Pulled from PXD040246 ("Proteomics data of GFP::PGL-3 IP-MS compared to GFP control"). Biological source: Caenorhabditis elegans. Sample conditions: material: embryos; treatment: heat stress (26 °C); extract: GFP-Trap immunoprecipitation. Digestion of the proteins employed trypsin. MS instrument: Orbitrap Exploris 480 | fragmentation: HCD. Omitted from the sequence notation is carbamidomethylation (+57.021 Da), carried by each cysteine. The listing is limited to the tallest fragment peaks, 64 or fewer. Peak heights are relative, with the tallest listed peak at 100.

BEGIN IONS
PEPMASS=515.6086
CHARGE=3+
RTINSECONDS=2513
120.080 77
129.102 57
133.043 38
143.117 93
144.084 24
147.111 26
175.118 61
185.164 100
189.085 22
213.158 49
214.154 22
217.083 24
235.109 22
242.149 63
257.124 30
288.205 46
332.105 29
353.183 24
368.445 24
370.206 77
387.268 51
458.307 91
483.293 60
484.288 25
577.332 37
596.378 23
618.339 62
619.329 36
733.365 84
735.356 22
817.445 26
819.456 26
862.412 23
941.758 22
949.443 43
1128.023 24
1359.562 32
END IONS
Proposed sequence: IQQLLSEDCAVLR
Confidence in the match: very high, 99%
PTMs: only the fixed ones | Formula: C65H113N19O22S | Calculated mass: 1543.8028 Da | Explained intensity: 62% | Species: Caenorhabditis elegans | Precursor neutral mass: 1543.804 Da
Marked peaks:
175.118	y1 +R
288.205	y2 +L
387.268	y3 +V
458.307	y4 +A
618.339	y5 +C
733.365	y6 +D
862.412	y7 +E
949.443	y8 +S
242.149	b2 +IQ
370.206	b3 +Q
483.293	b4 +L
596.378	b5 +L
353.183	b3-NH3
214.154	a2
185.164	int VL-CO
189.085	int SE-CO
213.158	int VL
217.083	int SE
257.124	int QQ
133.043	imm(C(cam))